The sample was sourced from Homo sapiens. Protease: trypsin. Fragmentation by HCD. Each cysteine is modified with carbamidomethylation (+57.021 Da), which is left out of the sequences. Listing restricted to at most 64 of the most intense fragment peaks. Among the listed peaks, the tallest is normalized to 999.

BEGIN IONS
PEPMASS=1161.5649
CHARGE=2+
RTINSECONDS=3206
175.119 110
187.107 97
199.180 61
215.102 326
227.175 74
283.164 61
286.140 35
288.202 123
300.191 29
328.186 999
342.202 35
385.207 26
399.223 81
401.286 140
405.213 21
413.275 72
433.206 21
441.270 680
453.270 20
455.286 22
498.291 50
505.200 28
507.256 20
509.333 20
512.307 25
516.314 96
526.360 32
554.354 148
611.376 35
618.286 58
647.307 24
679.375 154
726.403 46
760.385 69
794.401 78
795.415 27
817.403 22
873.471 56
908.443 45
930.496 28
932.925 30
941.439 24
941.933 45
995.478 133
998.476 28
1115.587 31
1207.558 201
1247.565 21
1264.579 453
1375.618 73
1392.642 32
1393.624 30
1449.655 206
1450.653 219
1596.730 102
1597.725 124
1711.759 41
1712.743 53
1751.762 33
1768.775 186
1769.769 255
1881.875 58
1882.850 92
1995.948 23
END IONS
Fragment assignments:
y1 +R 175.119
y2 +L 288.202
y3 +I 401.286
y4 +D 516.314
y5 +Y 679.375
y6 +D 794.401
y7 +N 908.443
y8 +S 995.478
y10 +PD 1207.558
y11 +G 1264.579
y12 +Q 1392.642
y13 +G 1449.655
y14 +F 1596.730
y15 +D 1711.759
y16 +G 1768.775
y17 +L 1881.875
y17^2 941.439
b2 +DV 215.102
b3 +I 328.186
b4 +I 441.270
b5 +L 554.354
b6 +G 611.376
b7 +D 726.403
b8 +F 873.471
b9 +G 930.496
y12-NH3 1375.618
y16-NH3 1751.762
y17-NH3^2 932.925
a2 187.107
a3 300.191
a4 413.275
a5 526.360
int(II-CO) 199.180
int(II) 227.175
int(LGD) 286.140
int(DIL) 342.202
int(ILGD) 399.223
int(LGDF) 433.206
y17^2 13C 941.933
y13 13C 1450.653
y14 13C 1597.725
y16 13C 1769.769
Plausible peptides:
#1 DVIILGDFGQGPDSNDYDILR	firm, 99%
Modifications: none
Precursor mass error: -1.0 ppm
Explained intensity: 88%
Bonds covered: 18 of 20
Protein: Endonuclease/exonuclease/phosphatase family domain-containing protein 1 (EEPD1, Q7L9B9)
Location: 442-462
Species: Homo sapiens
Measured neutral mass: 2321.115 Da
Residues the ladder does not order: D1-V2, P12-D13